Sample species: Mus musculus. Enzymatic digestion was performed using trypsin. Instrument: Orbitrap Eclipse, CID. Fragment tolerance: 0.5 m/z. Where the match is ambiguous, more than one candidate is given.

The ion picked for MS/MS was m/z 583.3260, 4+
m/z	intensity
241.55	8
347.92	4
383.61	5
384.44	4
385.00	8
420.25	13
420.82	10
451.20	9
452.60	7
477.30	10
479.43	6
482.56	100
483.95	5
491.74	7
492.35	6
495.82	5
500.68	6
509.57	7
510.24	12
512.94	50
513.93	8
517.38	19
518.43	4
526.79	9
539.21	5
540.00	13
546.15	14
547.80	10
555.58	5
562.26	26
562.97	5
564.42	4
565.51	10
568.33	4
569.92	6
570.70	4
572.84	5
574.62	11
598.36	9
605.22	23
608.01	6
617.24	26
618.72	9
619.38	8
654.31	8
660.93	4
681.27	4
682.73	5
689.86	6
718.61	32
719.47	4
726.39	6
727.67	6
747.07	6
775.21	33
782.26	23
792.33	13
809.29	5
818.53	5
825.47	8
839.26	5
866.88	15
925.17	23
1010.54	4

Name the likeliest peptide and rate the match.
(+304.21)-ANDYANAVLQALSNVPPLR
P(correct): 99%

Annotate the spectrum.
420.25: b5++ | 477.30: b6++ | 482.56: y4 | 483.95: y9++ | 512.94: b7++ | 547.80: y10++ | 562.26: b8++ | 605.22: b3 | 618.72: b9++ | 654.31: y12++ | 718.61: b11++ | 775.21: b12++ | 782.26: y7 or y15++ | 818.53: b13++ | 839.26: b5 | 925.17: b15++

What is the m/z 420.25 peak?
Peak at m/z 420.25, assigned b5++: the first 5 residues (ANDYA), charge 2+.